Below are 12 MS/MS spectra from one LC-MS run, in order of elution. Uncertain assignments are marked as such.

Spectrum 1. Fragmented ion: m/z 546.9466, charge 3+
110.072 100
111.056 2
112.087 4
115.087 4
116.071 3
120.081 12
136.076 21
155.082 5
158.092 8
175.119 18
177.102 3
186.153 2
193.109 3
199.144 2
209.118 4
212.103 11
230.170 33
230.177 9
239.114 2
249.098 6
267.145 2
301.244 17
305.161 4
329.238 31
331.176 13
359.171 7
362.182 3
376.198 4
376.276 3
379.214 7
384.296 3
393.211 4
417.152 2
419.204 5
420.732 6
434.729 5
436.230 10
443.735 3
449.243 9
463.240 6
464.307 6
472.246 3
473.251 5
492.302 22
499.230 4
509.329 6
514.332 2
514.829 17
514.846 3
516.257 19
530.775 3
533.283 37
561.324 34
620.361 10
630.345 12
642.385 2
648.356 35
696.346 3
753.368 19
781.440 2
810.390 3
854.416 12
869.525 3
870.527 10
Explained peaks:
y1+ 175.119
y4+ 436.230
y5+ 533.283
y5++ 267.145
y6+ 696.346
y7+ 753.368
y8+ 854.416
b1+ 329.238
b2+ 492.302
b3+ 561.324
b4+ 648.356
b5++ 393.211
b6++ 443.735
b7++ 472.246
y1-NH3+ 158.092
y2-NH3+ 305.161
y3-NH3+ 362.182
y4-NH3+ 419.204
y5-NH3+ 516.257
b4-H2O+ 630.345
b6-H2O++ 434.729
b7-H2O++ 463.240
a1+ 301.244
a2+ 464.307
a4+ 620.361
PG internal 155.082
PGG internal 212.103
HT internal 239.114
PGGF internal 359.171
imm. H 110.072
imm. R-NH3 112.087
imm. F 120.081
imm. Y 136.076
intact tag 230.170
First choice: (tmt)-VYS(-h2o)SHTGYPGGFR
Match probability: 0.80
Other contenders: (tmt)-VYSS(-h2o)HTGYPGGFR (0.10)
These differ only in where the modification sits.
Precursor neutral mass: 1637.818 Da

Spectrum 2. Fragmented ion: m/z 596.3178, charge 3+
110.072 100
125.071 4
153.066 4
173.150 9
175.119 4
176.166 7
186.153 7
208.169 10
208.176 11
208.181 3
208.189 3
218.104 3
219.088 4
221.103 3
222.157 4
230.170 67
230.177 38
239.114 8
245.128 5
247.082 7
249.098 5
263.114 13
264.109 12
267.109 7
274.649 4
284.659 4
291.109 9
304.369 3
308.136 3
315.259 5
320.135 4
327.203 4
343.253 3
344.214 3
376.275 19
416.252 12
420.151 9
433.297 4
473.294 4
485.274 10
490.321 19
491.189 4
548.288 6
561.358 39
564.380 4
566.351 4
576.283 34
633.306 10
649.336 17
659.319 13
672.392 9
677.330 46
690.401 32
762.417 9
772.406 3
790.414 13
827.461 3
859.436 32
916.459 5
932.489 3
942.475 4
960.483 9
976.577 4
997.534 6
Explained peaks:
y1+ 376.275
y2+ 490.321
y3+ 561.358
y4+ 690.401
y5+ 827.461
y7+ 997.534
b1+ 416.252
b2+ 576.283
b3+ 677.330
b4+ 790.414
b5+ 859.436
b6+ 960.483
y2-NH3+ 473.294
y4-H2O+ 672.392
b3-H2O+ 659.319
b4-H2O+ 772.406
b6-H2O+ 942.475
a2+ 548.288
a3+ 649.336
a4+ 762.417
a6+ 932.489
TH-H2O internal 221.103
TH internal 239.114
HE-H2O internal 249.098
HE internal 267.109
S(-h2o)TH internal 308.136
imm. H 110.072
intact tag 230.170
First choice: (tmt)-WC(cam)TIS(-h2o)THEANK(tmt)
Match probability: 0.80
Other contenders: (tmt)-WC(cam)TIST(-h2o)HEANK(tmt) (0.10)
These differ only in where the modification sits.
Precursor neutral mass: 1785.932 Da

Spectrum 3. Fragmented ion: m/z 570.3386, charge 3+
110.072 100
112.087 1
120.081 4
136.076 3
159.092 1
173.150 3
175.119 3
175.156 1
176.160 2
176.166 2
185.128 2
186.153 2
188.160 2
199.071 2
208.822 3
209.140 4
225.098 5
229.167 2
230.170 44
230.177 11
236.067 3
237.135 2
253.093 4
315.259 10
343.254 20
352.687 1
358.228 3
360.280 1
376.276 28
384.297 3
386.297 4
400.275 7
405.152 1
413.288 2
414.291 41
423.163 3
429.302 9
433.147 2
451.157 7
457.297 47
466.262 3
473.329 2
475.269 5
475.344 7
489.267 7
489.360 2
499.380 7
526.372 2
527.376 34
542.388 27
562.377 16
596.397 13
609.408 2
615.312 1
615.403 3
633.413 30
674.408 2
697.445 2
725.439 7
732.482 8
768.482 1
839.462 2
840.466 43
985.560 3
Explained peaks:
y1+ 376.276
y2+ 475.344
y3+ 562.377
y4+ 633.413
y5+ 732.482
b1+ 343.254
b2+ 414.291
b3+ 527.376
b4+ 596.397
b5+ 725.439
b6+ 840.466
b7++ 489.267
y4-H2O+ 615.403
y5-NH3++ 358.228
a1+ 315.259
a2+ 386.297
a3+ 499.380
a5+ 697.445
AI internal 185.128
S(-h2o)E internal 199.071
HV-CO internal 209.140
DH-CO internal 225.098
HV internal 237.135
DH internal 253.093
S(-h2o)EDH internal 451.157
imm. H 110.072
intact tag 230.170
First choice: (tmt)-LAIS(-h2o)EDHVASVK(tmt)
Match probability: 0.90
Monoisotopic mass: 1707.9925 Da
Error: +0.9 ppm
Bond coverage: 11 of 11
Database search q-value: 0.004
Precursor neutral mass: 1707.994 Da
Residues the ladder does not order: none

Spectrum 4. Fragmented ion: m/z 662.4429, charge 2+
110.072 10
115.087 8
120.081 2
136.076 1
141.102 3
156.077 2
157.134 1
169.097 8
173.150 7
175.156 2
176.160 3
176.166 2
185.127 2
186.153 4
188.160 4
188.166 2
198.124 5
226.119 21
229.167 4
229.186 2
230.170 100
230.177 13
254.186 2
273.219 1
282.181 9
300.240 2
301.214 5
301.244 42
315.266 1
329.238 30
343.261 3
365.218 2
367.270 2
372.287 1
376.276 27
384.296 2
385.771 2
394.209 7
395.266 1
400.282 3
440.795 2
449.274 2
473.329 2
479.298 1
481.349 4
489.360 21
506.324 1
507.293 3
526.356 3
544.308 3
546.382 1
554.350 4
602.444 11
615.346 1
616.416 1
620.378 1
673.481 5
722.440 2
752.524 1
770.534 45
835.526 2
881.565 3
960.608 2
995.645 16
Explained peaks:
y1+ 376.276
y2+ 489.360
y3+ 602.444
y4+ 673.481
y5+ 770.534
y5++ 385.771
y7+ 995.645
b1+ 329.238
b3+ 554.350
b5+ 722.440
b6+ 835.526
y6-NH3+ 881.565
a1+ 301.244
a3+ 526.356
PA-CO internal 141.102
AI-CO internal 157.134
PA internal 169.097
AI internal 185.127
PQ-CO internal 198.124
PQ internal 226.119
PAI internal 282.181
PQPA internal 394.209
PAIL internal 395.266
PQPAI internal 507.293
PQPAIL internal 620.378
intact tag 230.170
First choice: (tmt)-VPQPAILK(tmt)
Match probability: 0.99
Monoisotopic mass: 1322.8692 Da
Error: +1.6 ppm
Bond coverage: 6 of 7
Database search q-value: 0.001
Precursor neutral mass: 1322.871 Da
Residues the ladder does not order: P2-Q3

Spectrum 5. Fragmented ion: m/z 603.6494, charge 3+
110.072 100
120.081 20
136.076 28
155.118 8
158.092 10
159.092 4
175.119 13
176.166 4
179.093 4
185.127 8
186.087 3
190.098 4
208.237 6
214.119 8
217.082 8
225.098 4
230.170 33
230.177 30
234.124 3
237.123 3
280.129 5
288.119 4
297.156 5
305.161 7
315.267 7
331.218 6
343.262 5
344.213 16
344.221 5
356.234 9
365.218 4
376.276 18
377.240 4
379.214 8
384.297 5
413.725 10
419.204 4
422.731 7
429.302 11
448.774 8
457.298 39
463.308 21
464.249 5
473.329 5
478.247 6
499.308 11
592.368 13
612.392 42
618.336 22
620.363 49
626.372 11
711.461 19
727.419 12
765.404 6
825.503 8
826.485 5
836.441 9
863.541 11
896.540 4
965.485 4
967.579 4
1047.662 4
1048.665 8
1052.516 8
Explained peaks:
y1+ 175.119
y5+ 618.336
y6+ 765.404
y7+ 836.441
y8+ 965.485
y9+ 1052.516
b1+ 344.213
b2+ 457.298
b3+ 620.363
b4++ 379.214
b5++ 422.731
y1-NH3+ 158.092
y2-NH3+ 305.161
y3-NH3+ 419.204
b5-H2O++ 413.725
b6-H2O++ 478.247
a2+ 429.302
a3+ 592.368
SE internal 217.082
HS internal 225.098
SEA internal 288.119
S(-h2o)IN internal 297.156
imm. H 110.072
imm. F 120.081
imm. Y 136.076
intact tag 230.170
First choice: (tmt)-NLYHSEAFS(-h2o)INFR
Match probability: 0.90
Monoisotopic mass: 1807.9209 Da
Error: +3.0 ppm
Bond coverage: 9 of 12
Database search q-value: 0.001
Precursor neutral mass: 1807.926 Da
Residues the ladder does not order: S9-F12

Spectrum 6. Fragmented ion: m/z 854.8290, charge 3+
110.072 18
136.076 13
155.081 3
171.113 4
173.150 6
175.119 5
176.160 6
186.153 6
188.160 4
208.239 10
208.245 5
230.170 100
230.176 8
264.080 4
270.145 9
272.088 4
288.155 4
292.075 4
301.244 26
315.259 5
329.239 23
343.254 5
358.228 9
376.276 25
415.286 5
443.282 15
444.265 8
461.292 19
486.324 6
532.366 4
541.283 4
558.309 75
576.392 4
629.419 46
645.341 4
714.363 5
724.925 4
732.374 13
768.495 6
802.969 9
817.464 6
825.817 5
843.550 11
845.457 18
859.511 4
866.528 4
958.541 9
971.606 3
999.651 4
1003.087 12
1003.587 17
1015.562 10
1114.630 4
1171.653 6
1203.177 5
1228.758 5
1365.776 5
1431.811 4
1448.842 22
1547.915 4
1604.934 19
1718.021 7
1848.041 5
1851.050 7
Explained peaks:
y1+ 376.276
y3+ 532.366
y4+ 629.419
y7+ 999.651
y9+ 1228.758
y11+ 1448.842
y11++ 724.925
y12+ 1547.915
y13+ 1604.934
y13++ 802.969
y14+ 1718.021
y14++ 859.511
y17++ 1003.087
b1+ 329.239
b2+ 443.282
b3+ 558.309
b4+ 645.341
b5+ 732.374
b6+ 845.457
b7+ 958.541
b8+ 1015.562
b9+ 1114.630
b10+ 1171.653
y5-NH3+ 768.495
y11-NH3+ 1431.811
b3-NH3+ 541.283
b5-H2O+ 714.363
a1+ 301.244
a2+ 415.286
a6+ 817.464
PG internal 155.081
IG internal 171.113
SSL-H2O internal 270.145
SSL internal 288.155
imm. Y 136.076
intact tag 230.170
y17++ isotope 1003.587
First choice: (tmt)-VNN(deam)SSLIGVGYTQTLRPGVK(tmt)
Match probability: 0.85
Other contenders: (tmt)-VN(deam)NSSLIGVGYTQTLRPGVK(tmt) (0.10)
These differ only in where the modification sits.
Monoisotopic mass: 2561.4583 Da
Error: +2.7 ppm
Bond coverage: 15 of 19
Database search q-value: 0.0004
Precursor neutral mass: 2561.465 Da
Residues the ladder does not order: T12-Q13, T14-R16, G18-V19

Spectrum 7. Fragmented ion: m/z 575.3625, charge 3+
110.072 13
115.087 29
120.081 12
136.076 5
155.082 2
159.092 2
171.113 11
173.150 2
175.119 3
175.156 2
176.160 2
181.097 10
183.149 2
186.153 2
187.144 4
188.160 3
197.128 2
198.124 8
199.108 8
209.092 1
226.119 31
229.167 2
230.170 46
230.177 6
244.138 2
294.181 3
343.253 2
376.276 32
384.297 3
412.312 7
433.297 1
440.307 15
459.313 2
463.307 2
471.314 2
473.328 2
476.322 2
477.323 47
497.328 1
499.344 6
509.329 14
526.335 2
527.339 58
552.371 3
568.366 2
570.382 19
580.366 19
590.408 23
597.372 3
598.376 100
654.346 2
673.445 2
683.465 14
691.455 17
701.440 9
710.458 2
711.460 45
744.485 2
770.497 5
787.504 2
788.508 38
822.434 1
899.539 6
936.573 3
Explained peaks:
y1+ 376.276
y2+ 477.323
y3+ 590.408
y4+ 691.455
y5+ 788.508
b2+ 440.307
b3+ 527.339
b4+ 598.376
b5+ 711.460
b7+ 936.573
y2-H2O+ 459.313
y4-H2O+ 673.445
y5-H2O+ 770.497
y6-NH3+ 899.539
b3-H2O+ 509.329
b4-H2O+ 580.366
a2+ 412.312
a3+ 499.344
a4+ 570.382
a5+ 683.465
PT-CO internal 171.113
PT-H2O internal 181.097
PQ-CO internal 198.124
PT internal 199.108
PQ internal 226.119
intact tag 230.170
First choice: (tmt)-PLSAIPQPTITK(tmt)
Match probability: 0.98
Monoisotopic mass: 1723.0650 Da
Error: +0.4 ppm
Bond coverage: 9 of 11
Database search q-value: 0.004
Precursor neutral mass: 1723.066 Da
Residues the ladder does not order: P1-L2, P6-Q7

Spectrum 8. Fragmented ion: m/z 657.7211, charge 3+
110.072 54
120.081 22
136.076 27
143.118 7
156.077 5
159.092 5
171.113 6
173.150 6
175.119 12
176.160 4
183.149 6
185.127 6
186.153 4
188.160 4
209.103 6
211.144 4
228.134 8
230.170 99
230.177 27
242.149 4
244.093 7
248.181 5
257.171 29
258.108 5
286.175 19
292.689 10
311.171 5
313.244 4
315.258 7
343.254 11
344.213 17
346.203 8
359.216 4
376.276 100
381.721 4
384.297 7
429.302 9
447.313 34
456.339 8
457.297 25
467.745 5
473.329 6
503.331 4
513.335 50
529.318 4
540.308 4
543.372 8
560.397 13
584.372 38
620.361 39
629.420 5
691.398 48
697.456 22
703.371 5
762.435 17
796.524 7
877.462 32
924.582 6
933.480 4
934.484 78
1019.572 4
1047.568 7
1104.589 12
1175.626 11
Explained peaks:
y1+ 376.276
y2+ 513.335
y2++ 257.171
y3+ 584.372
y3++ 292.689
y4+ 697.456
y5+ 796.524
y7+ 924.582
b1+ 344.213
b2+ 457.297
b3+ 620.361
b4+ 691.398
b5+ 762.435
b6+ 877.462
b7+ 934.484
b8+ 1047.568
b9+ 1104.589
b10+ 1175.626
a2+ 429.302
a8+ 1019.572
GI-CO internal 143.118
GI internal 171.113
LA internal 185.127
AH internal 209.103
GIG internal 228.134
IGA internal 242.149
AN(deam)G internal 244.093
AAN(deam) internal 258.108
imm. H 110.072
imm. Y 136.076
intact tag 230.170
First choice: (tmt)-NLYAAN(deam)GIGAVLAHK(tmt)
Match probability: 0.99
Monoisotopic mass: 1970.1355 Da
Error: +3.0 ppm
Bond coverage: 14 of 14
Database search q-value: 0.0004
Precursor neutral mass: 1970.141 Da
Residues the ladder does not order: none

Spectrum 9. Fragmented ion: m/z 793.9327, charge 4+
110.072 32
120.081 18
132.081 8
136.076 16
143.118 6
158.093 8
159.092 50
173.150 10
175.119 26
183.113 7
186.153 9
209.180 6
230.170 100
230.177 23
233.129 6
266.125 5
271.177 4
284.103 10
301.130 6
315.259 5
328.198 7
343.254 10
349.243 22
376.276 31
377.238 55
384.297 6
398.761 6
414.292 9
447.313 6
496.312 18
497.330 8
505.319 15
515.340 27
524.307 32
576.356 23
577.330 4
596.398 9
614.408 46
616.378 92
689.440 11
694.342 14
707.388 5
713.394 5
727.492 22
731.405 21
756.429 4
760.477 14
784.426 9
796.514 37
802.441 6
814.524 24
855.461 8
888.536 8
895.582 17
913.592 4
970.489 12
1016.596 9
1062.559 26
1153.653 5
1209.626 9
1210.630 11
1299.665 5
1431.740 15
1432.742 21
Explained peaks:
y1+ 376.276
y2+ 505.319
y3+ 576.356
y4+ 689.440
y5+ 760.477
y6+ 888.536
y7+ 1016.596
y8+ 1153.653
y8++ 577.330
y10++ 707.388
b1+ 343.254
b2+ 414.292
b3+ 515.340
b4+ 614.408
b5+ 727.492
b6+ 814.524
b7+ 913.592
b3-H2O+ 497.330
b4-H2O+ 596.398
b6-H2O+ 796.514
b7-H2O+ 895.582
a1+ 315.259
HQ internal 266.125
WN internal 301.130
imm. H 110.072
imm. Y 136.076
imm. W 159.092
intact tag 230.170
First choice: (tmt)-LATVISVWNSDTQNPYHQQALAEK(tmt) as its M+1 isotope
Match probability: 0.85
Monoisotopic mass: 3170.6766 Da
Bond coverage: 16 of 23
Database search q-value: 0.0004
Precursor neutral mass: 3171.702 Da (M+1 peak)
Residues the ladder does not order: W8-N14, P15-Y16

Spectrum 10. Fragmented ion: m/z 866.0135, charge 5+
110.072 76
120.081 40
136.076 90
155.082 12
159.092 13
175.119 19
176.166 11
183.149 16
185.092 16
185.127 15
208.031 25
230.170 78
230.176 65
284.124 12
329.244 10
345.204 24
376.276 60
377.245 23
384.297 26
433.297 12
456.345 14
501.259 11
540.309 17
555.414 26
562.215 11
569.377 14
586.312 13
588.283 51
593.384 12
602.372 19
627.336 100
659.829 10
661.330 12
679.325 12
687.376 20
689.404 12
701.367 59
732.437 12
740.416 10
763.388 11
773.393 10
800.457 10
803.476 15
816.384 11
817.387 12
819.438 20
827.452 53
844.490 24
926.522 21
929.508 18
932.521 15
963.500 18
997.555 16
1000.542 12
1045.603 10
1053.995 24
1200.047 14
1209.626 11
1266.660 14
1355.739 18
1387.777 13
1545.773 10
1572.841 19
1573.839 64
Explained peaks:
y1+ 175.119
y5+ 627.336
y6+ 740.416
y7+ 827.452
y8+ 926.522
y9+ 997.555
y12+ 1266.660
b4+ 588.283
b5+ 701.367
b7+ 963.500
b13+ 1545.773
b13++ 773.393
b18++ 1053.995
b20++ 1200.047
GP internal 155.082
PS internal 185.092
PDA internal 284.124
PSFDD internal 562.215
imm. H 110.072
imm. F 120.081
imm. Y 136.076
intact tag 230.170
First choice: (tmt)-GDADLYVSASSLHPSFDDYELQSATC(cam)GPDAVSIPAHFR as its M+1 isotope
Match probability: 0.90
Monoisotopic mass: 4324.0222 Da
Bond coverage: 13 of 37
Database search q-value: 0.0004
Precursor neutral mass: 4325.031 Da (M+1 peak)
Residues the ladder does not order: G1-D4, Y6-V7, S8-H13, P14-D18, Y19-E20, L21-C26, G27-D29, P34-F37

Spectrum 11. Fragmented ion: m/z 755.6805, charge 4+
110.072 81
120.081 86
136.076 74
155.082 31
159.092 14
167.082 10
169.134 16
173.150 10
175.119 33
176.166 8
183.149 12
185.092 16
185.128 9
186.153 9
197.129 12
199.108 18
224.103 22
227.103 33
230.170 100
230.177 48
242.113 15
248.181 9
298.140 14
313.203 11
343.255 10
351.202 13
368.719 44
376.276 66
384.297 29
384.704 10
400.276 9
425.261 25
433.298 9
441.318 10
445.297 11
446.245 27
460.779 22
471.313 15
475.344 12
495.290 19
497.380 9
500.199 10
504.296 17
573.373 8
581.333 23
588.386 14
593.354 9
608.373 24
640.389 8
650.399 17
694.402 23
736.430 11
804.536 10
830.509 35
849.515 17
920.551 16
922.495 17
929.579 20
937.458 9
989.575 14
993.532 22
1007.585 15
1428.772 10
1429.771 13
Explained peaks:
y1+ 175.119
y5+ 573.373
y8+ 830.509
y9+ 929.579
y14+ 1428.772
b2+ 400.276
b3+ 471.313
b4+ 608.373
b5+ 736.430
b5++ 368.719
b6+ 849.515
b6++ 425.261
b7+ 920.551
b7++ 460.779
b8+ 1007.585
b8++ 504.296
b10++ 581.333
b8-H2O+ 989.575
b8-H2O++ 495.290
SPG-H2O internal 224.103
SPG internal 242.113
PEA internal 298.140
PEASD internal 500.199
imm. H 110.072
intact tag 230.170
y14+ isotope 1429.771
First choice: (tmt)-GLAHQLASPGLTTLPEASDVGSITLALR as its M+2 isotope
Match probability: 0.90
Monoisotopic mass: 3016.6760 Da
Bond coverage: 13 of 27
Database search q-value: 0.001
Precursor neutral mass: 3018.693 Da (M+2 peak)
Residues the ladder does not order: G1-L2, P9-G10, L11-L14, P15-D19, G21-I23, T24-L27

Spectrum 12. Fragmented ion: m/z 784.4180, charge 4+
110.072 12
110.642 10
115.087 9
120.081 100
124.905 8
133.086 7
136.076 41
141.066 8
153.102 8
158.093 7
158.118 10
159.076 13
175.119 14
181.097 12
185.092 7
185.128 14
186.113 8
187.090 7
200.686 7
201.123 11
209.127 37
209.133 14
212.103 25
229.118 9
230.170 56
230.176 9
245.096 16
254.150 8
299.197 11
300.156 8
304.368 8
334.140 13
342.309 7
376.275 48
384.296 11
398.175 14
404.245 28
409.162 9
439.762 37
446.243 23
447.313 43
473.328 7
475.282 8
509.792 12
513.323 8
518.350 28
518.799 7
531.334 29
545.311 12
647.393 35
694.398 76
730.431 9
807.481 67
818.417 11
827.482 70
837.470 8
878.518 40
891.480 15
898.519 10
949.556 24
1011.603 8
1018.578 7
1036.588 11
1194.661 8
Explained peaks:
y1+ 376.275
y2+ 447.313
y3+ 518.350
y4+ 647.393
y6+ 891.480
y6++ 446.243
b3+ 531.334
b4+ 694.398
b5+ 807.481
b6+ 878.518
b7+ 949.556
b8+ 1036.588
b10+ 1194.661
y5-CH4SO+ 730.431
y6-CH4SO+ 827.482
y7-CH4SO+ 898.519
y8-CH4SO+ 1011.603
b3-H2O+ 513.323
b8-H2O+ 1018.578
AS-H2O internal 141.066
AS internal 159.076
LA internal 185.128
SL internal 201.123
DI internal 229.118
PM(ox) internal 245.096
ADI internal 300.156
FAD internal 334.140
imm. F 120.081
imm. Y 136.076
intact tag 230.170
First choice: (tmt)-TSLYLAASASAEFFADIALAPM(ox)EAAK(tmt) as its M+1 isotope
Match probability: 0.90
Monoisotopic mass: 3132.6459 Da
Bond coverage: 12 of 25
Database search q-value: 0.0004
Precursor neutral mass: 3133.643 Da (M+1 peak)
Residues the ladder does not order: T1-L3, A9-S10, A11-A20, P21-M22

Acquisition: This sample is of Homo sapiens origin. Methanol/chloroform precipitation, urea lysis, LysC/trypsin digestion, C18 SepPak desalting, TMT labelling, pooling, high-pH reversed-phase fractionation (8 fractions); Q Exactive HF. Experimental condition: run type: fraction series; material: cells; fraction: 7. The protein sample was treated with trypsin for digestion. Tandem mass spectra were obtained on Q Exactive HF by means of HCD fragmentation.